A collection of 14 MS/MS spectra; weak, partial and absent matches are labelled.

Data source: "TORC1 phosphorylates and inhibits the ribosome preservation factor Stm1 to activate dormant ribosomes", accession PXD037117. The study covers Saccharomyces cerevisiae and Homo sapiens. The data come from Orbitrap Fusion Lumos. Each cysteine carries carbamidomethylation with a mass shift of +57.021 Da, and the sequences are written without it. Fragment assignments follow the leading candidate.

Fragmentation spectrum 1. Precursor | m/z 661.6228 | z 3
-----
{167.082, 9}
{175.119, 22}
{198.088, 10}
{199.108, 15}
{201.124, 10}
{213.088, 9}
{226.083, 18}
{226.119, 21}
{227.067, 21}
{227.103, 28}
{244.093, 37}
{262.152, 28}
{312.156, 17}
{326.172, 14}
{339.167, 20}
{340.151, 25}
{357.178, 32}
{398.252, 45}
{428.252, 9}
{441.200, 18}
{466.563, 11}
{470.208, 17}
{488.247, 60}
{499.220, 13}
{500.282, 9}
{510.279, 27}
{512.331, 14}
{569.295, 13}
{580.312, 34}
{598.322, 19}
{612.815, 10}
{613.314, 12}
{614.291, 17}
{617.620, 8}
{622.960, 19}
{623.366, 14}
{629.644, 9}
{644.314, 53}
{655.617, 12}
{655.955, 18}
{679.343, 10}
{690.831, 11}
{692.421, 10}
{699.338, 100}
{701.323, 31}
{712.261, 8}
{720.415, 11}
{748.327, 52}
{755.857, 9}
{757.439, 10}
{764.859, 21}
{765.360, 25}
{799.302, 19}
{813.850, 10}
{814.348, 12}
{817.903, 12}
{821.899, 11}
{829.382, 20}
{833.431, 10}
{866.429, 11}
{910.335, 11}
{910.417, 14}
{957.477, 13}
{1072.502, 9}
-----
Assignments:
175.119,y1
199.108,int PE-CO
226.083,b2-H2O
227.067,b2-NH3
227.103,int PE
244.093,b2
262.152,y2
326.172,int PEV
339.167,b3-H2O
340.151,b3-NH3
357.178,b3
441.200,int PEVD
470.208,b4-H2O
488.247,y4
569.295,int PEVDK
614.291,y6-H3PO4
655.617,p-H2O³⁺
655.955,p-NH3³⁺
701.323,y7-H3PO4
764.859,y14-H3PO4²⁺
765.360,y14-H3PO4²⁺ 13C
799.302,y7
813.850,y14²⁺
814.348,y14²⁺ 13C
829.382,y8-H3PO4
910.335,y8-NH3
957.477,y9-H3PO4
1072.502,y10-H3PO4
Sequence: QDIMPEVDKQSGS[Phospho]PESR
Estimated confidence: 99%
Mods: phosphorylation on S13 | Precursor neutral mass: 1981.847 Da

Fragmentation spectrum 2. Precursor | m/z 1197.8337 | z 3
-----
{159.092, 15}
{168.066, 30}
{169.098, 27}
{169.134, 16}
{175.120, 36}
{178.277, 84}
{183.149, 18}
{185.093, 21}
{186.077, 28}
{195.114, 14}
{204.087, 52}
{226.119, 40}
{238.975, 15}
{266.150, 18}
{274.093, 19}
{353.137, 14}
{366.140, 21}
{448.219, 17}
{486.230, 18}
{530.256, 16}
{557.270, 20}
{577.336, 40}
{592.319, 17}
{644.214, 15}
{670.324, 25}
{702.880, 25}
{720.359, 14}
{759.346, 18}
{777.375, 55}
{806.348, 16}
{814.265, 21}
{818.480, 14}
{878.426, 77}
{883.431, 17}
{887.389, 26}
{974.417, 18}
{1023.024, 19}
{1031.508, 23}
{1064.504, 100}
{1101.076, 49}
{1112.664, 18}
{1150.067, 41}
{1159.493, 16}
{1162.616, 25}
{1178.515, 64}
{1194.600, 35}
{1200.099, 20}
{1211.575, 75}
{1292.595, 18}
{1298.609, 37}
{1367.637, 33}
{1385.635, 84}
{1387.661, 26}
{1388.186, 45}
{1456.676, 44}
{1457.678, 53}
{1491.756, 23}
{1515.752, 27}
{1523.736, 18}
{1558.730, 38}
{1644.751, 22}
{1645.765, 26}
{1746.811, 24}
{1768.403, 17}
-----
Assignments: none
Sequence: not identified
Precursor neutral mass: 3590.479 Da

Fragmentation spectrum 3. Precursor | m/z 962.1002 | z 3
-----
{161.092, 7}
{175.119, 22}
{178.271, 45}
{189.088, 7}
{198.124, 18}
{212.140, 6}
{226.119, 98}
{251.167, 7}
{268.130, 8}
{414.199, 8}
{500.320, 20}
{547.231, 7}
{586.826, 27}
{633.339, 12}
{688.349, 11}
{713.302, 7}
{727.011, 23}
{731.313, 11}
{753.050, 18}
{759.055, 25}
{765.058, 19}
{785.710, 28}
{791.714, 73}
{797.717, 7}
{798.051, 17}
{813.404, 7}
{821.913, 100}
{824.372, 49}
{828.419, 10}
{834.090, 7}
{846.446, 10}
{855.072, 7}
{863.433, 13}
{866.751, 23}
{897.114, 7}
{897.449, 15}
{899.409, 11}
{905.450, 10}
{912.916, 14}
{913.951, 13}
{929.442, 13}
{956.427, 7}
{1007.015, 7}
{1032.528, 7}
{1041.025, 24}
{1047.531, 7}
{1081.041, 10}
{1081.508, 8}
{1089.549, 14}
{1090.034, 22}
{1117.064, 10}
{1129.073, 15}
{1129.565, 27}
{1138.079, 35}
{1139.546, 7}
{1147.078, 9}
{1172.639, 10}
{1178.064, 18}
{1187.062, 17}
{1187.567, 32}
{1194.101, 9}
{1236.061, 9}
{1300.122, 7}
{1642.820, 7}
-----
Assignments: none
Sequence: none found
Precursor neutral mass: 2883.279 Da

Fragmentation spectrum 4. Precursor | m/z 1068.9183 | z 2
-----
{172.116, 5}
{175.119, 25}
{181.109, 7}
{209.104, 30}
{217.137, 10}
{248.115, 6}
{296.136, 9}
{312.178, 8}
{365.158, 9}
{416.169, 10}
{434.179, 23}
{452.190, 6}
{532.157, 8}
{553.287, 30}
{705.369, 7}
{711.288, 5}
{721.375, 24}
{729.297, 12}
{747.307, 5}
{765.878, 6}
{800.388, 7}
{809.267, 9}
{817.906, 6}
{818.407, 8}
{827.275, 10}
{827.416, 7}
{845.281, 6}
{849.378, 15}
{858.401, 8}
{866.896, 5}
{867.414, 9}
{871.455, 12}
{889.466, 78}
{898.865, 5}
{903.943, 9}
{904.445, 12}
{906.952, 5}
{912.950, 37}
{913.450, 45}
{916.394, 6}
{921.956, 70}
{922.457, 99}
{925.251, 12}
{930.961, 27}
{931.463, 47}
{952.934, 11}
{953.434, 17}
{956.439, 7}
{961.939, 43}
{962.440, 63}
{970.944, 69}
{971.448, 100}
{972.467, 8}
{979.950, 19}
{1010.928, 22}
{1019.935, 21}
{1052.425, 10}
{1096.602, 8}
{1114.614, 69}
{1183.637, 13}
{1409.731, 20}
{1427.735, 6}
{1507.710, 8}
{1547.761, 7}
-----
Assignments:
175.119,y1
181.109,a2
209.104,b2
296.136,b3
312.178,y2
365.158,b4-H3PO4
532.157,b5-H3PO4
553.287,y5
705.369,y14-H3PO4²⁺
721.375,y7
871.455,y9-H2O
889.466,y9
925.251,b8-H3PO4
1019.935,p-H3PO4²⁺
1096.602,y11-H2O
1114.614,y11
1183.637,y12-H3PO4
1409.731,y14-H3PO4
1507.710,y14
Sequence: HASS[Phospho]S[Phospho]PES[Phospho]PKPAPAPGSHR
Estimated confidence: 95%
Mods: phosphorylation on S4, phosphorylation on S5 and phosphorylation on S8 | Precursor neutral mass: 2135.822 Da

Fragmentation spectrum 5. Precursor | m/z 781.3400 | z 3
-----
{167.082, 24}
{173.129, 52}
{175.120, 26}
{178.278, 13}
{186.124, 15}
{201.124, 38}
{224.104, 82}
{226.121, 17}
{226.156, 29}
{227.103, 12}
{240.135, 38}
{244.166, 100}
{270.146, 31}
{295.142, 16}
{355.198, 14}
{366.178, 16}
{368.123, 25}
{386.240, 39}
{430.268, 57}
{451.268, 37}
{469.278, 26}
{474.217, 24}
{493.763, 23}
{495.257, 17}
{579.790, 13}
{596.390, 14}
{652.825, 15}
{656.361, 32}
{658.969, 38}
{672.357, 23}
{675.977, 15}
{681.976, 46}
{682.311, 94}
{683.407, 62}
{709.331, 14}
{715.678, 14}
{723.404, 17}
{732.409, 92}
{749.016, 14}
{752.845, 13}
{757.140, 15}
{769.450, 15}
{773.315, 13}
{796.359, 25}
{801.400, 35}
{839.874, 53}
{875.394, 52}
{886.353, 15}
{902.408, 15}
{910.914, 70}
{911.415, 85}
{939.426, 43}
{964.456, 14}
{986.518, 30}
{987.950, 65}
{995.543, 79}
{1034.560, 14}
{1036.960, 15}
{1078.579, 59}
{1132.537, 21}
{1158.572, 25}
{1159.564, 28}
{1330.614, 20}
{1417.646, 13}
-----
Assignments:
173.129,a2
201.124,b2
226.121,int PGA
226.156,y2-H2O
244.166,y2
270.146,b3-H3PO4
355.198,y3-H2O
368.123,b3
493.763,y9²⁺
495.257,b6-H3PO4
579.790,y11²⁺
658.969,y21³⁺
672.357,y6
709.331,y14²⁺
752.845,y15²⁺
796.359,y16²⁺
801.400,y7
839.874,y17²⁺
875.394,y18²⁺
902.408,y19-NH3²⁺
910.914,y19²⁺
911.415,y19²⁺ 13C
939.426,y20²⁺
986.518,y9
987.950,y21²⁺
1158.572,y11
1159.564,y11 13C
1330.614,y13
1417.646,y14
Sequence: SLS[Phospho]PGAASSSSGDGDGKEGLEEPK
Estimated confidence: 95%
Mods: phosphorylation on S3 | Precursor neutral mass: 2340.998 Da

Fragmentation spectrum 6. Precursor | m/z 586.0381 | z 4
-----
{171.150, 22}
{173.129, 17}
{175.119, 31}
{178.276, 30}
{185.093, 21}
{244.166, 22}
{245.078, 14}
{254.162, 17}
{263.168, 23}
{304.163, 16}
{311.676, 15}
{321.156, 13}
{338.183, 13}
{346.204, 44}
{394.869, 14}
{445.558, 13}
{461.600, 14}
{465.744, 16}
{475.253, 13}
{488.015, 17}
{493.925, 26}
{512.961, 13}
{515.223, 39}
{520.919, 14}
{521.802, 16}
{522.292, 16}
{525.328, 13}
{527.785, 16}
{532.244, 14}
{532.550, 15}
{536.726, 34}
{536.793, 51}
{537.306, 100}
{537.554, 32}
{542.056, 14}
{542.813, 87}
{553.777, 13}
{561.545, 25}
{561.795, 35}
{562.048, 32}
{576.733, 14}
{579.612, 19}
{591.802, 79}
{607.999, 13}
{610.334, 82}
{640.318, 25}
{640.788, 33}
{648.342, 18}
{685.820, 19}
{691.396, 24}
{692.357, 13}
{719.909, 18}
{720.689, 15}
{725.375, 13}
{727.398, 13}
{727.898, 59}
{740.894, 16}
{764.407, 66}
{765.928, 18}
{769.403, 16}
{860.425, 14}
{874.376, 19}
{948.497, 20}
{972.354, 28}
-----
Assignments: none
Sequence: no peptide assigned
Precursor neutral mass: 2340.123 Da

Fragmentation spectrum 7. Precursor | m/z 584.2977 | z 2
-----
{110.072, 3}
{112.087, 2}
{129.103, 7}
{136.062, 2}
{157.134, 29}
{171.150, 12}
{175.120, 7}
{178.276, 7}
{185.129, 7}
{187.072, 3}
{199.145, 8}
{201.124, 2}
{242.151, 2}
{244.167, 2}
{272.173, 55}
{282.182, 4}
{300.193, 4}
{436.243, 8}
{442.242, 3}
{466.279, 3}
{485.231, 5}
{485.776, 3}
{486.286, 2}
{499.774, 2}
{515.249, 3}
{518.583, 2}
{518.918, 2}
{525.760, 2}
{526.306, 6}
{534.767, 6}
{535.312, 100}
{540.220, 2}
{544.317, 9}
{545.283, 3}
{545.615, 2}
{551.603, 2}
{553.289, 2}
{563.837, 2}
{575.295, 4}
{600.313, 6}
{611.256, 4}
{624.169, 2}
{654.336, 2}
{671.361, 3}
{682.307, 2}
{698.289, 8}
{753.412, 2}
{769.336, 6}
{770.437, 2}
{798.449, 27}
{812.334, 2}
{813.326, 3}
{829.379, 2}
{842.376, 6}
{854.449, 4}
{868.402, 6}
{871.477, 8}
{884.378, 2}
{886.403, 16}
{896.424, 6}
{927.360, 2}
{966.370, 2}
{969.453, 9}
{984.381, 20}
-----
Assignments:
112.087,imm. R-NH3
171.150,a2
175.120,y1
199.145,b2
201.124,int VT
272.173,y2
282.182,b3-H2O
300.193,b3
436.243,y8-H3PO4²⁺
485.231,y8²⁺
485.776,y9-H3PO4²⁺
486.286,y9-H3PO4²⁺ 13C
525.760,y9-H2O²⁺
534.767,y9²⁺
535.312,p-H3PO4²⁺
575.295,p-H2O²⁺
671.361,y6-H3PO4
682.307,y5
769.336,y6
770.437,y7-H3PO4
798.449,b8-H3PO4
868.402,y7
871.477,y8-H3PO4
896.424,b8
969.453,y8
Sequence: VVTVSSRS[Phospho]PR
Estimated confidence: 95%
Other possibilities: VVTVSS[Phospho]RSPR, 5%
Mods: phosphorylation on S8 | Precursor neutral mass: 1166.581 Da

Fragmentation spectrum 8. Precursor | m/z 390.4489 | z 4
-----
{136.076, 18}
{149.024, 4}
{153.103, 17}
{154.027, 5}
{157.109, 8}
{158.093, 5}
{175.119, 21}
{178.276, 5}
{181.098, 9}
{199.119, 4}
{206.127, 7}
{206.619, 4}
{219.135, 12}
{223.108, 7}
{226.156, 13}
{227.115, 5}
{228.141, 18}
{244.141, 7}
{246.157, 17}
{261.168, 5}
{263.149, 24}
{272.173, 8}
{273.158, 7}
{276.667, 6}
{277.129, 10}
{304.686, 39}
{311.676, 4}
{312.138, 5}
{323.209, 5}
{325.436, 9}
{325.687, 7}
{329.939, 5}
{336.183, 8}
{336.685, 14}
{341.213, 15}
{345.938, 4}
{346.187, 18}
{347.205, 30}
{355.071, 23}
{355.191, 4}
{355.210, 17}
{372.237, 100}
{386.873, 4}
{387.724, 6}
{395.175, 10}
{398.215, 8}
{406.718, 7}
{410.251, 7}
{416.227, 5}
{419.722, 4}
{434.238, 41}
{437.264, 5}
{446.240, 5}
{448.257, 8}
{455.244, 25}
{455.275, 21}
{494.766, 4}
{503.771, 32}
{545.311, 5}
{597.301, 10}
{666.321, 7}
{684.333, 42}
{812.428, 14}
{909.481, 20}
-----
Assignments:
136.076,imm. Y
157.109,y1-H2O
158.093,y1-NH3
175.119,y1
226.156,int PK
227.115,b2-NH3
228.141,b4-H3PO4²⁺
244.141,b2
246.157,y2
276.667,b5-H3PO4²⁺
277.129,b4²⁺
323.209,int PPK
336.183,y9³⁺
347.205,y3
355.210,b3-NH3
372.237,b3
406.718,y7²⁺
416.227,y4-H2O
434.238,y4
446.240,y8-H2O²⁺
455.244,y8²⁺
455.275,b4-H3PO4
494.766,y9-H2O²⁺
503.771,y9²⁺
597.301,y5
666.321,y6-H2O
684.333,y6
812.428,y7
909.481,y8
Sequence: RSKT[Phospho]PPKSYSTAR
Estimated confidence: 95%
Mods: phosphorylation on T4 | Precursor neutral mass: 1557.766 Da

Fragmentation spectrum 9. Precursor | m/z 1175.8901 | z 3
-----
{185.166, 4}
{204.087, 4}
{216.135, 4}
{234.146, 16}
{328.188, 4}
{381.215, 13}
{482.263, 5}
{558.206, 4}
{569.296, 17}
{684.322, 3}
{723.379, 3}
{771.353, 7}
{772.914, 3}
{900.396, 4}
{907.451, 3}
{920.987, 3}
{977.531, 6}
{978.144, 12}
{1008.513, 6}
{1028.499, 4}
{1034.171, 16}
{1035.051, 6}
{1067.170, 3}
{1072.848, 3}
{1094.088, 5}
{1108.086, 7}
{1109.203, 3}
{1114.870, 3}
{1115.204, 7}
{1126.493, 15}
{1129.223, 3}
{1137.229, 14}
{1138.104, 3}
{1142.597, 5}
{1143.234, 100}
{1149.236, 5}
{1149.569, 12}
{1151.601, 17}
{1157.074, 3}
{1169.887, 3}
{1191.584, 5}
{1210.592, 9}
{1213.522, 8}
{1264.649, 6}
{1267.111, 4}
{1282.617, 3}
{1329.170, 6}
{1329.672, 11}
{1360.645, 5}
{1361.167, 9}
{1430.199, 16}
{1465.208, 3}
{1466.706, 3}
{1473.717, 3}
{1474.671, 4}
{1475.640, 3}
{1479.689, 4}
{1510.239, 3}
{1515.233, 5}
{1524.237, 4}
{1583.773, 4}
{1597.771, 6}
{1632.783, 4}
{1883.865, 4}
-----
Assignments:
185.166,a2
216.135,y2-H2O
234.146,y2
328.188,b3
381.215,y3
482.263,y4
558.206,int PEESD
569.296,y5
684.322,y6
723.379,b14-H3PO4²⁺
771.353,y7
772.914,b15-H3PO4²⁺
900.396,y8
920.987,b18-H3PO4²⁺
977.531,b19-H3PO4²⁺
1008.513,b10-H3PO4
1108.086,b21-H3PO4²⁺
1126.493,y10
1143.234,p-H3PO4³⁺
1151.601,b22-H3PO4²⁺
1157.074,b21²⁺
1169.887,p-H2O³⁺
1191.584,b22-H2O²⁺
1210.592,y22²⁺
1213.522,y11
1264.649,b24-H3PO4²⁺
1282.617,y24²⁺
1329.170,b25-H3PO4²⁺
1329.672,b25-H3PO4²⁺ 13C
1430.199,b27-H3PO4²⁺
1466.706,y27²⁺
1473.717,b28-H3PO4²⁺
1524.237,b29-H3PO4²⁺
1597.771,b30-H3PO4²⁺
1883.865,y17
Sequence: LVDVS[Phospho]PDRGSPPSRVPQALNFSPEESDSTFSK
Estimated confidence: 90%
Other possibilities: LVDVSPDRGS[Phospho]PPSRVPQALNFSPEESDSTFSK, 10%
Mods: phosphorylation on S5 | Precursor neutral mass: 3524.648 Da

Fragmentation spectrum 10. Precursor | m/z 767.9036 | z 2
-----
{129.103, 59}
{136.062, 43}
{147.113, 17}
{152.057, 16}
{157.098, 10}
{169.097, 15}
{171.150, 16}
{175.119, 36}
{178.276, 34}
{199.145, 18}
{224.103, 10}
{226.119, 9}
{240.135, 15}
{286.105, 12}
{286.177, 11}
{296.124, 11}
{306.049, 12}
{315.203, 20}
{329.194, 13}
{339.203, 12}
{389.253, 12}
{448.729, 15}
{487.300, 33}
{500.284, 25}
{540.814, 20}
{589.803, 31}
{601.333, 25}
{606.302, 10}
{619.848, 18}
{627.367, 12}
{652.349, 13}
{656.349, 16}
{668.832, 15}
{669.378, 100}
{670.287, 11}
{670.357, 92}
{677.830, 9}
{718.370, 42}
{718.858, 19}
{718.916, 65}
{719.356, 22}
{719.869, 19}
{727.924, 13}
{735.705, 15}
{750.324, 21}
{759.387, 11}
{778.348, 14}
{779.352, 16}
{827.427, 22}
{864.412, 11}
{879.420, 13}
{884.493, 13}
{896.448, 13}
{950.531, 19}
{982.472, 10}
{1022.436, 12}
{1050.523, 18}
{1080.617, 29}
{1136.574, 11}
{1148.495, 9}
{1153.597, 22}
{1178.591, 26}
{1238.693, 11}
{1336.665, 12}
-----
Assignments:
129.103,int VG-CO
157.098,int VG
169.097,int AP
171.150,a2
175.119,y1
199.145,b2
286.177,b3
339.203,b4-H2O
487.300,y4
540.814,y10-H3PO4²⁺
589.803,y10²⁺
619.848,y12-H3PO4²⁺
668.832,y12²⁺
669.378,y13-H3PO4²⁺
718.370,y13²⁺
718.916,p-H3PO4²⁺
759.387,p-NH3²⁺
779.352,y6-H2O
884.493,y8-H3PO4
950.531,b10-H3PO4
982.472,y8
1080.617,y10-H3PO4
1178.591,y10
1238.693,y12-H3PO4
1336.665,y12
Sequence: VVSAPVGKET[Phospho]PSKR
Estimated confidence: 98%
Mods: phosphorylation on T10 | Precursor neutral mass: 1533.793 Da

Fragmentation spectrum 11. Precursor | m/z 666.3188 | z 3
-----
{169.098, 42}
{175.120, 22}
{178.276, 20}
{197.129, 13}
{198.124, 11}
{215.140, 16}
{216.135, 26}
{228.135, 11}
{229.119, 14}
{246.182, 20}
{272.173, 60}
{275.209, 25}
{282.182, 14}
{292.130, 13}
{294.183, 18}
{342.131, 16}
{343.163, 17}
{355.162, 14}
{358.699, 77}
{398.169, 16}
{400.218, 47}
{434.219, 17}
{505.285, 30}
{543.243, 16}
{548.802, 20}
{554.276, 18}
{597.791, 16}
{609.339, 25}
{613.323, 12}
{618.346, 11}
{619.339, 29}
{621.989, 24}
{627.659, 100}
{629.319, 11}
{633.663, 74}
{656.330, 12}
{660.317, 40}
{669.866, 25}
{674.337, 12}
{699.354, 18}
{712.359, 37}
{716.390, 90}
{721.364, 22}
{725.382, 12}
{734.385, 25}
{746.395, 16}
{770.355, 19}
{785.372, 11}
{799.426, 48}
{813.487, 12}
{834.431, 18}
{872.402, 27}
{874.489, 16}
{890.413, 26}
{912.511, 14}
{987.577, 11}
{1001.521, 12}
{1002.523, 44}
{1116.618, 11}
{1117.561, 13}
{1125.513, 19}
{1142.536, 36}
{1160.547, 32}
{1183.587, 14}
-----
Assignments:
175.120,y1
198.124,int SK-H2O
216.135,int SK
358.699,y6²⁺
400.218,y7-H3PO4²⁺
434.219,y3
505.285,y9-H3PO4²⁺
543.243,b5-H2O
548.802,y10-H3PO4²⁺
554.276,y9²⁺
597.791,y10²⁺
613.323,y11-H3PO4²⁺
619.339,y5
633.663,p-H3PO4³⁺
656.330,b6-H2O
660.317,p-H2O³⁺
669.866,y12-H3PO4²⁺
674.337,b6
716.390,y6
734.385,y13-H3PO4²⁺
785.372,b7-H2O
799.426,y7-H3PO4
872.402,b8-H2O
890.413,b8
912.511,y8-H3PO4
1183.587,b11-H3PO4
Sequence: ESSKELESPLT[Phospho]PGKVCR
Estimated confidence: 99%
Mods: phosphorylation on T11 | Precursor neutral mass: 1995.935 Da

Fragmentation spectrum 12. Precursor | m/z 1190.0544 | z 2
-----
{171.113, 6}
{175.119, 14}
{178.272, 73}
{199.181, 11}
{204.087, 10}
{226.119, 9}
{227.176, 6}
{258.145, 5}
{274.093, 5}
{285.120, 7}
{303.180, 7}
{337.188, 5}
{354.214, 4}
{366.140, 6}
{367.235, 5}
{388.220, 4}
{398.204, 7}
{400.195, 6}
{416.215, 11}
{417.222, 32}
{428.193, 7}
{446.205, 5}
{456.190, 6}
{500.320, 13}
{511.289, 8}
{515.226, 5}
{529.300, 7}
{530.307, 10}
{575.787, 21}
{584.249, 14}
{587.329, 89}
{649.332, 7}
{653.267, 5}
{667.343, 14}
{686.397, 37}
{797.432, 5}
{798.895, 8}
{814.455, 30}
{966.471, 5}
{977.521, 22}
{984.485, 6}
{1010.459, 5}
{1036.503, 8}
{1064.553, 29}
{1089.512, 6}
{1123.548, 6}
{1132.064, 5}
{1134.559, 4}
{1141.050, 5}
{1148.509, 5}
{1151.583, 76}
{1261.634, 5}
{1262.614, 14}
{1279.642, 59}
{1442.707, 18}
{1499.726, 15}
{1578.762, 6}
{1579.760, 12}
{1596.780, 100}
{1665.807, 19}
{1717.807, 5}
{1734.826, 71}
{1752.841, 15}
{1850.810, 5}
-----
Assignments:
171.113,int LG
175.119,y1
199.181,a2
227.176,b2
258.145,int LGS
303.180,y2
400.195,y3-NH3
417.222,y3
446.205,int PGYQ
511.289,b6-H2O
529.300,b6
530.307,y4
587.329,y5
686.397,y6
797.432,y7-NH3
798.895,y14²⁺
814.455,y7
977.521,y8
1064.553,y9
1134.559,y10-NH3
1151.583,y10
1261.634,y11-H2O
1262.614,y11-NH3
1279.642,y11
1442.707,y12
1499.726,y13
1578.762,y14-H2O
1579.760,y14-NH3
1596.780,y14
1665.807,y15-H3PO4
1752.841,y16-H3PO4
1850.810,y16
Sequence: LLGSSASS[Phospho]PGYQSSYQVGINQR
Estimated confidence: 95%
Mods: phosphorylation on S8 | Precursor neutral mass: 2378.094 Da

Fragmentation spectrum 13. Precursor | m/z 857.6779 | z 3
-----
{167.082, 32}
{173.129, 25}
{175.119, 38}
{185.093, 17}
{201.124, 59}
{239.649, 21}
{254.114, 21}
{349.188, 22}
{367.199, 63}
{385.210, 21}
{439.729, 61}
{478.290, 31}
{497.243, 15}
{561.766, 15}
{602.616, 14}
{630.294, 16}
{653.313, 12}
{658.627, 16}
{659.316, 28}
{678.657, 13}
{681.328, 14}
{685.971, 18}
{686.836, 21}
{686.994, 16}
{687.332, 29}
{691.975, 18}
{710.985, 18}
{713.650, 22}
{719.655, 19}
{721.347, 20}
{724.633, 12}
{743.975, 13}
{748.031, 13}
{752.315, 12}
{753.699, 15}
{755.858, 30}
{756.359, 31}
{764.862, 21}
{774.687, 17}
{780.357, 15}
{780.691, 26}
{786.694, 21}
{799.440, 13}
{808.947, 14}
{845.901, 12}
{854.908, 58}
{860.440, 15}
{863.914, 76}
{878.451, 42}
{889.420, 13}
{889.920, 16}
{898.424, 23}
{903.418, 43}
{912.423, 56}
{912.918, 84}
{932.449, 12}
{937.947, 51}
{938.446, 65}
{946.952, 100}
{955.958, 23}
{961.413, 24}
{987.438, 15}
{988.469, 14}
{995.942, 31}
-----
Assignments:
173.129,a2
175.119,y1
201.124,b2
239.649,y3²⁺
385.210,b4-H3PO4
439.729,y7²⁺
478.290,y3
497.243,y8²⁺
561.766,y9²⁺
630.294,y10²⁺
686.836,y11²⁺
687.332,y11²⁺ 13C
721.347,y12-H3PO4²⁺
764.862,y13-H3PO4²⁺
860.440,y7-H2O
863.914,y15-H3PO4²⁺
878.451,y7
995.942,y17-H3PO4²⁺
Sequence: LSTT[Phospho]PS[Phospho]PTSS[Phospho]LHEDGVEDFRR
Estimated confidence: 65%
Other possibilities: LST[Phospho]TPS[Phospho]PTSS[Phospho]LHEDGVEDFRR, 15%; LSTT[Phospho]PS[Phospho]PTS[Phospho]SLHEDGVEDFRR, 10%
Precursor neutral mass: 2570.012 Da

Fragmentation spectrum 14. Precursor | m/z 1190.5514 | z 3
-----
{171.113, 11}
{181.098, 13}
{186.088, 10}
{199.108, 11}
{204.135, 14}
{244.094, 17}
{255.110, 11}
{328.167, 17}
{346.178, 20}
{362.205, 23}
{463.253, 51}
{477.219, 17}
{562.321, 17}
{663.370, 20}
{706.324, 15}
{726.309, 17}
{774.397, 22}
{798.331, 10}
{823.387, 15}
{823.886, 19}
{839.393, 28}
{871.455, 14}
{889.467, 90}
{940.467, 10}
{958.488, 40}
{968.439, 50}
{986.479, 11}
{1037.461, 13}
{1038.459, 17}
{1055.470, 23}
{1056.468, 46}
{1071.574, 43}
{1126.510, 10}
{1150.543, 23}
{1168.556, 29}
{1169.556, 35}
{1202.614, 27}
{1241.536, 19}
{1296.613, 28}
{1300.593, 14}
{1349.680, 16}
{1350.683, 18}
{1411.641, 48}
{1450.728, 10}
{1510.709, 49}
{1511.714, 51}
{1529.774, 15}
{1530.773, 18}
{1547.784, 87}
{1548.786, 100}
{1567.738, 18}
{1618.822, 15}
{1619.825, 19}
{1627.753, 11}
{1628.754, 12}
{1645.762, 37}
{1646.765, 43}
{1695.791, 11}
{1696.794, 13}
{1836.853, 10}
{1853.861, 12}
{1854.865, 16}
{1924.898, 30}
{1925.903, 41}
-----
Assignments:
171.113,b2
181.098,int PT-H2O
186.088,int GQ
199.108,int PT
204.135,y2
244.094,int QD
328.167,int PTF-H2O
346.178,int PTF
362.205,y4
463.253,y5
477.219,int PTFM
562.321,y6
663.370,y7
706.324,b13²⁺
726.309,b7
774.397,y8-H2O
823.387,y15²⁺
823.886,y15²⁺ 13C
839.393,b8
871.455,y9-H2O
889.467,y9
958.488,y10-H3PO4
968.439,b9
1037.461,b10-H2O
1038.459,y10-H2O
1055.470,b10
1056.468,y10
1071.574,y11-H3PO4
1150.543,b11-H2O
1168.556,b11
1169.556,y11
1202.614,y12-H3PO4
1296.613,b12
1300.593,y12
1349.680,y13-H3PO4
1350.683,y13-H3PO4 13C
1411.641,b13
1450.728,y14-H3PO4
1510.709,b14
1511.714,b14 13C
1547.784,y15-H3PO4
1548.786,y15-H3PO4 13C
1567.738,b15
1618.822,y16-H3PO4
1619.825,y16-H3PO4 13C
1627.753,y15-H2O
1628.754,y15-H2O 13C
1645.762,y15
1646.765,y15 13C
1695.791,b16
1696.794,b16 13C
1853.861,b18
1854.865,b18 13C
1924.898,b19
1925.903,b19 13C
Sequence: GISEDSHLESLQDVGQSAAPTFMIS[Phospho]PETVTGTGK
Estimated confidence: 99%
Mods: phosphorylation on S25 | Precursor neutral mass: 3568.632 Da